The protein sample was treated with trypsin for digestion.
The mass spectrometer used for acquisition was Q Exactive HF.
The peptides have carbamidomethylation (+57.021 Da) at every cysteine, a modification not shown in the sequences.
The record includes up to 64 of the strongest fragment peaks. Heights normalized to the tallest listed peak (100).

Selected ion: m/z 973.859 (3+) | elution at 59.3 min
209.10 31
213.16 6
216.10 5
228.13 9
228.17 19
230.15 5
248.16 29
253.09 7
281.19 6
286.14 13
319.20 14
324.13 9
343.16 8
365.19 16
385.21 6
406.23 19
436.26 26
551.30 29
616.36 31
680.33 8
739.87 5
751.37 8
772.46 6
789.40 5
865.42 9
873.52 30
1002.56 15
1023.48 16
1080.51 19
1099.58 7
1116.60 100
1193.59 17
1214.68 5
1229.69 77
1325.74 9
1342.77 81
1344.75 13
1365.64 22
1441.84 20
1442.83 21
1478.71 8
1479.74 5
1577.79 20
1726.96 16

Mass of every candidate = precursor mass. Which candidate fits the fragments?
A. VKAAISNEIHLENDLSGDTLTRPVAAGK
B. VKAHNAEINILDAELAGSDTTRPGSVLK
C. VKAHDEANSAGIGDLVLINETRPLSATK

Chosen: C (VKAHDEANSAGIGDLVLINETRPLSATK). Series b and y, matched ions: 1 for A, 2 for B and 26 for C.

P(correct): 0.99
Labelled peaks:
* 209.10 = internal AH
* 213.16 = internal LV
* 216.10 = internal SAG
* 228.13 = internal IN
* 228.17 = b2
* 230.15 = y2-H2O
* 248.16 = y2
* 253.09 = internal HD
* 281.19 = b3-H2O
* 286.14 = internal IGD
* 319.20 = y3
* 324.13 = internal AHD
* 343.16 = internal GIGD
* 385.21 = internal GDLV
* 406.23 = y4
* 436.26 = b4
* 551.30 = b5
* 616.36 = y6
* 680.33 = b6
* 739.87 = b15 2+
* 751.37 = b7
* 772.46 = y7
* 789.40 = b16 2+
* 865.42 = b8
* 873.52 = y8
* 1002.56 = y9
* 1023.48 = b10
* 1080.51 = b11
* 1099.58 = y10-NH3
* 1116.60 = y10
* 1193.59 = b12
* 1229.69 = y11
* 1325.74 = y12-NH3
* 1342.77 = y12
* 1365.64 = b14
* 1441.84 = y13
* 1442.83 = y13 13C
* 1478.71 = b15
* 1577.79 = b16
* 1726.96 = y16